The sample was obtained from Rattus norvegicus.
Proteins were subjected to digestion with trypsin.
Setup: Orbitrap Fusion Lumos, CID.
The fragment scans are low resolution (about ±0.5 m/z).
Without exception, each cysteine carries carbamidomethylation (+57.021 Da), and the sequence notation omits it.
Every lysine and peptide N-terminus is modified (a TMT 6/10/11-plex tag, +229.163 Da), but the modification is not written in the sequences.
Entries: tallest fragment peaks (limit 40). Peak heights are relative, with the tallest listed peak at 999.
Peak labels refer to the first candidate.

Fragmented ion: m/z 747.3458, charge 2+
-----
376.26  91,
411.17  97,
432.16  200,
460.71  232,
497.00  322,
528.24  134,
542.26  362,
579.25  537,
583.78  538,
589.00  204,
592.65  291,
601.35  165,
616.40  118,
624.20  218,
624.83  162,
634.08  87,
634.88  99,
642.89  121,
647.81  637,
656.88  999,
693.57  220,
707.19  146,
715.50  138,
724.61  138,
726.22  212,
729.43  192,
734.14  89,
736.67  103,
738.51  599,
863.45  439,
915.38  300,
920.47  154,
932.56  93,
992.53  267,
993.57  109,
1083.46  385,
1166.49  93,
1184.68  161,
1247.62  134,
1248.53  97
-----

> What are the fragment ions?
mz,ion
411.17,y3
915.38,y7
579.25,b3
726.22,b4
863.45,b5
432.16,b5 2+
920.47,b6
460.71,b6 2+
1083.46,b7
542.26,b7 2+
1184.68,b8
656.88,b9 2+
1166.49,b8-H2O
738.51,p-H2O 2+

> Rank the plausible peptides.
FSDFHGYTQY
Assignment confidence: almost certain

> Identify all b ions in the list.
b3, b4, b5, b6, b7, b8 and b9.

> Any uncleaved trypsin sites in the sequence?
None were missed.